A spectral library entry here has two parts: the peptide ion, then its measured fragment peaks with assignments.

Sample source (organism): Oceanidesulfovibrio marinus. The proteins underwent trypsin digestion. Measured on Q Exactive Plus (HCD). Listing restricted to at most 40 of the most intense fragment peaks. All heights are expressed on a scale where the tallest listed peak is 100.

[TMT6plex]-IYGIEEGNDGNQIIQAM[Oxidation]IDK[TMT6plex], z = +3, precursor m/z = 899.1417
101.071|15.2 (imm Q)
230.170|26.4 (intact tag)
242.150|20.5 (int. QI)
243.109|11.1 (int. NQ)
287.098|10.8 (int. GND)
313.187|10.3 (int. IQA)
330.111|14.9
343.254|23.4 (b1)
347.138|10.0 (int. QAM[Oxidation])
376.275|85.7 (y1)
398.130|10.7
466.757|17.5 (y6-H2O^2)
491.302|84.1 (y2)
506.317|18.1 (b2)
563.338|13.1 (b3)
604.386|54.2 (y3)
676.422|65.1 (b4)
687.424|29.3 (y4-CH4SO)
751.357|14.5
751.422|35.4 (y4)
751.854|27.6
758.461|36.7 (y5-CH4SO)
760.364|100.0
768.395|39.8
805.465|53.7 (b5)
808.395|12.8
816.907|25.0
822.459|53.9 (y5)
869.495|13.2
886.519|26.2 (y6-CH4SO)
933.493|13.4 (y6-NH3)
934.506|38.3 (b6)
950.517|42.2 (y6)
991.529|12.7 (b7)
999.603|33.1 (y7-CH4SO)
1063.602|43.3 (y7)
1105.572|16.2 (b8)
1220.599|16.5 (b9)
1391.665|13.2 (b11)
1519.722|16.1 (b12)
Probability correct: 99%

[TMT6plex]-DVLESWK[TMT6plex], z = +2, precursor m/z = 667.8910
120.081|7.6
136.076|21.9
166.967|10.4
166.976|11.1
167.055|6.4
175.119|16.3
176.159|14.4
188.160|7.2
230.170|100.0 (intact tag)
248.181|13.8
273.212|8.9
293.112|9.5
345.197|80.2 (b1)
355.069|9.1
359.028|39.2
376.275|72.1 (y1)
404.145|8.0
416.270|22.0 (a2)
444.265|52.8 (b2)
447.312|26.7
533.188|6.5
557.349|41.6 (b3)
560.396|20.6
562.355|23.5 (y2)
602.369|7.5
649.387|56.1 (y3)
658.397|7.0 (a4)
658.883|22.9 (prec-H2O^2)
673.483|6.1
686.392|47.3 (b4)
773.424|26.4 (b5)
778.429|31.2 (y4)
891.512|34.1 (y5)
959.504|8.2 (b6)
977.515|6.8
990.582|22.4 (y6)
1105.609|15.7
1159.632|7.9
1176.645|86.4
1177.646|88.8
Probability correct: 99%